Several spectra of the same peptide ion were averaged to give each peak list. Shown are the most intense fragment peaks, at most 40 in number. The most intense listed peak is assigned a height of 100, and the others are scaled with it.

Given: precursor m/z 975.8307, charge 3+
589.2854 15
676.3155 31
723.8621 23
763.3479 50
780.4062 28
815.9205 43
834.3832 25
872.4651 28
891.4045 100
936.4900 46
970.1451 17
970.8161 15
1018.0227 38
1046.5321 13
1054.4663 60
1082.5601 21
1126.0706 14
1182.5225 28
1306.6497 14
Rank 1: IMAPNAGEIIHEAVIALQYGASSEDVAR (good)
Molecular formula: C127H205N35O42S; Explained intensity: 89%; Cleavages seen: 10 of 27
Interpreted peaks:
589.2854 15 y_5
676.3155 31 y_6
723.8621 23 b_14(2+)
763.3479 50 y_7
780.4062 28 b_15(2+)
815.9205 43 b_16(2+)
834.3832 25 y_8
872.4651 28 b_17(2+)
891.4045 100 y_9
936.4900 46 b_18(2+)
970.1451 17 p-17(3+)
970.8161 15 n/a
1018.0227 38 b_19(2+)
1046.5321 13 b_20(2+)
1054.4663 60 y_10
1082.5601 21 n/a
1126.0706 14 n/a
1182.5225 28 y_11
1306.6497 14 n/a

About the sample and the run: Sample from Zea mays. For these spectra the fragmentation method was CID.